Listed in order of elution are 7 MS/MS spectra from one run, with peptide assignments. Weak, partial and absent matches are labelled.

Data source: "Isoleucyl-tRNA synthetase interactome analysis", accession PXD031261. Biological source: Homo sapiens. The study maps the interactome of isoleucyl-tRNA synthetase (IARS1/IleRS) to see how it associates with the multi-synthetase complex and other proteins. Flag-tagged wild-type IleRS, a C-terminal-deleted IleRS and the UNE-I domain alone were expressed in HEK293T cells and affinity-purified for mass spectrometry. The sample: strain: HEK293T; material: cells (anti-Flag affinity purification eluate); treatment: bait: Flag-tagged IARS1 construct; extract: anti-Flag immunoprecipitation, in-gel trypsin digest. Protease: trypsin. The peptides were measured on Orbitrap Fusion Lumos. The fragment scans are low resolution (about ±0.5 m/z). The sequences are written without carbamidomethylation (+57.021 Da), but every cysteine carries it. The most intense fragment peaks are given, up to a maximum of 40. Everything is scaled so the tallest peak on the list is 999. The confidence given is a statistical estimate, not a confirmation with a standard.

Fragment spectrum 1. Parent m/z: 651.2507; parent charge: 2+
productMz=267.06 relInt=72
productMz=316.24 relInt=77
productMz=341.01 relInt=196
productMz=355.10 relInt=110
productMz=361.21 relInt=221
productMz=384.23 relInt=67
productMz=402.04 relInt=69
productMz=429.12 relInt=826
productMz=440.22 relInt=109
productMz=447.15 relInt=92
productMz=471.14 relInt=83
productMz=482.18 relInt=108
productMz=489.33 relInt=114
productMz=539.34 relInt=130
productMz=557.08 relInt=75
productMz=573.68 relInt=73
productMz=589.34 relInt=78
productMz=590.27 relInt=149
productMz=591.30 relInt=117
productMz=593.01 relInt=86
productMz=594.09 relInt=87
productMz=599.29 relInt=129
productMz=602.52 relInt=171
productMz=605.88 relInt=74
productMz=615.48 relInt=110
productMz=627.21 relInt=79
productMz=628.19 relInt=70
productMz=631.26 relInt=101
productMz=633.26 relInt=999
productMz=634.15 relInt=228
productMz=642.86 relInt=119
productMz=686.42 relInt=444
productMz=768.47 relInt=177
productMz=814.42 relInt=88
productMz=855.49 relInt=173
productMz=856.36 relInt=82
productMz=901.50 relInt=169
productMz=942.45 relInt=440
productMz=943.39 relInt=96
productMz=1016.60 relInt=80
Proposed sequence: IDMSSNN[+0.9840]GCM[+15.9949]R, probability 80% / IDMSSN[+0.9840]NGCM[+15.9949]R, probability 20%
The peaks do not settle the modification site.
Taxon: Homo sapiens
Peak identities, assuming the first:
mz,ion
482.18,y(3)
539.34,y(4)
768.47,y(6)
855.49,y(7)
942.45,y(8)
447.15,b(4)
429.12,b(4)-H2O
631.26,b(6)-NH3
856.36,y(7) 13C
943.39,y(8) 13C

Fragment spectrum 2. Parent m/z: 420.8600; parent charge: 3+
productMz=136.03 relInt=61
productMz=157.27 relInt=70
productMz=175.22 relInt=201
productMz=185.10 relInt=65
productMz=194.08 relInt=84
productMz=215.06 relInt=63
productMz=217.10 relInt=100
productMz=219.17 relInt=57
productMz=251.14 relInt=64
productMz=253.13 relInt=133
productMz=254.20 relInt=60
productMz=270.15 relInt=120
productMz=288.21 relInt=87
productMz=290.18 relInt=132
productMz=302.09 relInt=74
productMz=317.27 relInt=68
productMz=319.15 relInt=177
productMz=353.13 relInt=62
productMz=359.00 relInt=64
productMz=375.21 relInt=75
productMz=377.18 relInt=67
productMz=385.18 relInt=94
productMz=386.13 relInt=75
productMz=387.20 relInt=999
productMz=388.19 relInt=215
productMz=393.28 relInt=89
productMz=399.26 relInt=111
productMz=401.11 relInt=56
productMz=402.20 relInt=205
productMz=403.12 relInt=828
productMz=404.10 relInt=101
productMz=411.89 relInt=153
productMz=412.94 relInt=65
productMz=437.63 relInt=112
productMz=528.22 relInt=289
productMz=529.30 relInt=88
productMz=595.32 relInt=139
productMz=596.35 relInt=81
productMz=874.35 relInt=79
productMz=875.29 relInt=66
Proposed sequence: SVTVNHMSDN[+0.9840]R, probability 90%
Elemental formula: C49H81N17O20S; Taxon: Homo sapiens
Peak identities:
mz,ion
175.22,y(1)
290.18,y(2)
874.35,y(7)
437.63,y(7) 2+
288.21,b(3)
387.20,b(4)
251.14,b(5) 2+
385.18,b(7) 2+
270.15,b(3)-H2O

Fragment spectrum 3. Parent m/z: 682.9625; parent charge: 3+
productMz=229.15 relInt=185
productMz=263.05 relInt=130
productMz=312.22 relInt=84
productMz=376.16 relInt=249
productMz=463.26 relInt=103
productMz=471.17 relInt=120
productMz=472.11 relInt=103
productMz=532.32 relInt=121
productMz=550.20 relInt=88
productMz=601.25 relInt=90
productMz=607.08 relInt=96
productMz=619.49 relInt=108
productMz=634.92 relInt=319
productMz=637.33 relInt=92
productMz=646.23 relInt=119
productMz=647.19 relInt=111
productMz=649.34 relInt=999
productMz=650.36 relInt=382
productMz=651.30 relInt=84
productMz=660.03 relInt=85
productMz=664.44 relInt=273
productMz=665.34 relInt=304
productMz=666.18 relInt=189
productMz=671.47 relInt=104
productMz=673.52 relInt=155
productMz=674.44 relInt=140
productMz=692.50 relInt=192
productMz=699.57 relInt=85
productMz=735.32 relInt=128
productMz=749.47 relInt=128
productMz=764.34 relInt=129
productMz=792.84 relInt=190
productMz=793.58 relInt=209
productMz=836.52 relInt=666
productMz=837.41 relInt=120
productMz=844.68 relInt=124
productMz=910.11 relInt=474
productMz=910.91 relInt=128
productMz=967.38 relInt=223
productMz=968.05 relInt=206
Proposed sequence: IDM[+15.9949]SSNN[+0.9840]GCMRDPTLYR, probability 45%
Peak identities:
mz,ion
649.34,y(5)
764.34,y(6)
634.92,y(10) 2+
692.50,y(11) 2+
749.47,y(12) 2+
792.84,y(13) 2+
836.52,y(14) 2+
910.11,y(15) 2+
967.38,y(16) 2+
229.15,b(2)
376.16,b(3)
463.26,b(4)
550.20,b(5)
664.44,b(6)
532.32,b(5)-H2O
646.23,b(6)-H2O
650.36,y(5) 13C

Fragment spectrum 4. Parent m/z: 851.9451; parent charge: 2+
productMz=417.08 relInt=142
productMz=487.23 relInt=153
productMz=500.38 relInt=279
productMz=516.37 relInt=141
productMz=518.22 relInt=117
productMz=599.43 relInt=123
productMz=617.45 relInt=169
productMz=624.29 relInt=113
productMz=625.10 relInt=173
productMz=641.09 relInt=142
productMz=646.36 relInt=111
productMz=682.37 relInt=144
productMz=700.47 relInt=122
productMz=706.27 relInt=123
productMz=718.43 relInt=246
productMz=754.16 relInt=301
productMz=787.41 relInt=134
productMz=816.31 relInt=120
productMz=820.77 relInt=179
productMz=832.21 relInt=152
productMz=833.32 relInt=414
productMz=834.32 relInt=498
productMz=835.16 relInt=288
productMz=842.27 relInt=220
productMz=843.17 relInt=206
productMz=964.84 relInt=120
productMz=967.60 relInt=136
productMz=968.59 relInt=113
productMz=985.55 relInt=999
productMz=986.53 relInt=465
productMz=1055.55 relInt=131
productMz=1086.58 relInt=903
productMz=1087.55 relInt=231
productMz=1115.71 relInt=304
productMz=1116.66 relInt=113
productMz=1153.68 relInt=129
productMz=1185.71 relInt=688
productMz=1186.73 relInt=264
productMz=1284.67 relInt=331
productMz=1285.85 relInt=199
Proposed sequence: TPGYVVTPHTM[+31.9898]NLLK, probability 35%
Peak identities:
mz,ion
487.23,y(4)
985.55,y(8)
1086.58,y(9)
1185.71,y(10)
1284.67,y(11)
518.22,b(5)
617.45,b(6)
718.43,b(7)
500.38,b(5)-H2O
599.43,b(6)-H2O
700.47,b(7)-H2O
986.53,y(8) 13C
1087.55,y(9) 13C
1186.73,y(10) 13C
1285.85,y(11) 13C

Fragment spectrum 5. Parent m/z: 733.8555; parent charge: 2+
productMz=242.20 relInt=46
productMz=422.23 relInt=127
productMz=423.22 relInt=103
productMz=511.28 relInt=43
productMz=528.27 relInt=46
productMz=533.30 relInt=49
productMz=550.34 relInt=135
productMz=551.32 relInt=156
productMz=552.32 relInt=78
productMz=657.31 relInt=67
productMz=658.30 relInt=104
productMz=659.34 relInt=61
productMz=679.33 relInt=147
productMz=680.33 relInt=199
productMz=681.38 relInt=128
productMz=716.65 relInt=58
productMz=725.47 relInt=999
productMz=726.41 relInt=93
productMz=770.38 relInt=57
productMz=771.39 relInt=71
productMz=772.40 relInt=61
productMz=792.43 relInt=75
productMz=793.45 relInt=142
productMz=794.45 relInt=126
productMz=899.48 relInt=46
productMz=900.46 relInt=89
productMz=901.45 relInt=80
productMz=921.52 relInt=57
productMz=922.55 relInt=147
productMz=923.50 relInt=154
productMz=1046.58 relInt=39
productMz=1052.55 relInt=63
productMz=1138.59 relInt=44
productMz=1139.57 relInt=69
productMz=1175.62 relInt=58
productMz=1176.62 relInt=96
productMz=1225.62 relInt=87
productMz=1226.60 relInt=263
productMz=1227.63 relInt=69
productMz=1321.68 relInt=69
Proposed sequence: QLSSEELEQ[+0.9840]FQK, probability 20% / QLSSEELEQFQ[+0.9840]K, probability 5%
The peaks do not settle the modification site.
Peak identities, assuming the first:
mz,ion
422.23,y(3)
551.32,y(4)
680.33,y(5)
793.45,y(6)
922.55,y(7)
1138.59,y(9)
1225.62,y(10)
242.20,b(2)
533.30,y(4)-H2O
1321.68,y(11)-NH3
528.27,b(5)-NH3
657.31,b(6)-NH3
770.38,b(7)-NH3
899.48,b(8)-NH3
1175.62,b(10)-NH3

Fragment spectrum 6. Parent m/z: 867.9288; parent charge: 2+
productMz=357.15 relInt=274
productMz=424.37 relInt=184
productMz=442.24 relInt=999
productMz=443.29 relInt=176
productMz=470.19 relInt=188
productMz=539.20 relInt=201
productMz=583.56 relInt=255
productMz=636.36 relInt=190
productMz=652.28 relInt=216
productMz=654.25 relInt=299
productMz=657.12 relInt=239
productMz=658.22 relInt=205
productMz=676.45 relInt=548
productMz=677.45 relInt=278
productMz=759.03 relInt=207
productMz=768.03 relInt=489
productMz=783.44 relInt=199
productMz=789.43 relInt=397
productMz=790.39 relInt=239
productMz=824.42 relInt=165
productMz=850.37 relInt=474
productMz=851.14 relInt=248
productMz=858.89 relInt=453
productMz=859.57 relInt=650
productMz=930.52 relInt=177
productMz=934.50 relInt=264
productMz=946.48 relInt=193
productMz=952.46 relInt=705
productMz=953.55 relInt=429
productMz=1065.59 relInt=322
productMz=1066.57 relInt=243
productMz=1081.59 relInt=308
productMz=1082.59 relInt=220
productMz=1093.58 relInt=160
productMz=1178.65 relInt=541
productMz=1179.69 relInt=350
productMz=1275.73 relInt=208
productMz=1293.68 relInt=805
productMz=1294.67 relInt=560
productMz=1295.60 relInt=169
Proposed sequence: EAPCVLIYIPDGHTK plus a sodium ion in place of a proton (+21.982 Da), site not determined, probability 90%
Taxon: Homo sapiens
Peak identities:
mz,ion
442.24,y(4)
676.45,y(6)
789.43,y(7)
952.46,y(8)
1065.59,y(9)
1178.65,y(10)
768.03,y(13) 2+
783.44,b(7)
946.48,b(8)
1293.68,b(11)
934.50,y(8)-H2O
759.03,y(13)-H2O 2+
539.20,b(5)-H2O
652.28,b(6)-H2O
1275.73,b(11)-H2O
858.89,parent-H2O 2+
443.29,y(4) 13C
677.45,y(6) 13C
790.39,y(7) 13C
953.55,y(8) 13C
1066.57,y(9) 13C
1179.69,y(10) 13C
1294.67,b(11) 13C

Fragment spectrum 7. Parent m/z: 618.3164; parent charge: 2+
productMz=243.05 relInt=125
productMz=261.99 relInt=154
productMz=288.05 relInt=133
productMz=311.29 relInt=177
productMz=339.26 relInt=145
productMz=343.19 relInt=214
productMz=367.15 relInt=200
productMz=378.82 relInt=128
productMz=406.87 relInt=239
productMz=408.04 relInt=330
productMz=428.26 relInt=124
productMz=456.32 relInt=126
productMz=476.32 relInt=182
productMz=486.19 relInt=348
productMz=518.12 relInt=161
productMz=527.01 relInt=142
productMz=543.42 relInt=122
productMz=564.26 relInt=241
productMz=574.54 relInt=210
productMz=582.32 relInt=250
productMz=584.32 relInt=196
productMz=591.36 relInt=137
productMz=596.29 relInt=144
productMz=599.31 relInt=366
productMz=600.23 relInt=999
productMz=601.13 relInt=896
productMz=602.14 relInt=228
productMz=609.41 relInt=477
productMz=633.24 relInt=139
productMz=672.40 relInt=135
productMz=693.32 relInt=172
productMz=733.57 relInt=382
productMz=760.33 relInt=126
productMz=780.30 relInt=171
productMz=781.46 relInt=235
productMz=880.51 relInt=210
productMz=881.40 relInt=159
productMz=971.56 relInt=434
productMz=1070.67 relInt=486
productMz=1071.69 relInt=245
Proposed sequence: IISAASEGGANVF, probability 99%
Elemental formula: C54H86N14O19; Taxon: Homo sapiens
Peak identities:
mz,ion
564.26,y(6)
693.32,y(7)
780.30,y(8)
456.32,b(5)
543.42,b(6)
672.40,b(7)
971.56,b(11)
1070.67,b(12)
367.15,b(4)-H2O
428.26,a(5)
609.41,parent-H2O 2+
1071.69,b(12) 13C